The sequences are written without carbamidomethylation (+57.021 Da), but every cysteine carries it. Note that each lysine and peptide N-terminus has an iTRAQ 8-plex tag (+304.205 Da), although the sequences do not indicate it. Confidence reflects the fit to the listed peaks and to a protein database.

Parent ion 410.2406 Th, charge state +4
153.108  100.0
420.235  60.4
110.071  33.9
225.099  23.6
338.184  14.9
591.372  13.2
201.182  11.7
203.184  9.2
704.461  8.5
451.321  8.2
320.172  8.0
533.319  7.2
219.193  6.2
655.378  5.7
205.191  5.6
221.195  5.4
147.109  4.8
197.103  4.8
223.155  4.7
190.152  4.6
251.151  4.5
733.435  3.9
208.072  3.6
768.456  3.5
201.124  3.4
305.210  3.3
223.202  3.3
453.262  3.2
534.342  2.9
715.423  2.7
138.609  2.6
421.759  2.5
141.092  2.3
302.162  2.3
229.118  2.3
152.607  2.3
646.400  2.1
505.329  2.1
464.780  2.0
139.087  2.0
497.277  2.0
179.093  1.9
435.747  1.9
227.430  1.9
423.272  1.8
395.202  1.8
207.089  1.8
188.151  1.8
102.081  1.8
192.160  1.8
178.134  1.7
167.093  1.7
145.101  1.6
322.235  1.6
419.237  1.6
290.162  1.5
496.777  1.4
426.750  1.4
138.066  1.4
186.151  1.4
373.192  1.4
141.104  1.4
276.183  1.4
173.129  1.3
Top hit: DILSHLGM[+15.9949]K
Estimated probability: 0.99
Precursor mass error: -6.0 ppm
Neutral mass: 1636.933 Da
Residues whose order the peaks leave open: G7-M8
Peaks accounted for: [(420.24, "b_1"), (110.07, "immonium H"), (591.37, "y_3-64"), (704.46, "y_4-64"), (451.32, "y_1"), (533.32, "b_2"), (655.38, "y_3"), (733.44, "b_4"), (768.46, "y_4"), (305.21, "intact tag"), (453.26, "y_5^2"), (715.42, "b_4-18"), (646.40, "b_3"), (505.33, "a_2"), (464.78, "y_6-64^2"), (435.75, "b_5^2"), (395.20, "SHLG internal"), (496.78, "y_6^2"), (426.75, "b_5-18^2")]

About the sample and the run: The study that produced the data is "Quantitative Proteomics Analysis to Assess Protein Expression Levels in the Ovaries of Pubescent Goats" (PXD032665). Taxonomy: Capra hircus. Experimental condition: strain: Anhui white goat; material: ovary; itraq mix: prepubertal and pubertal ovaries. The proteins had been digested by trypsin. The instrument used was Q Exactive HF.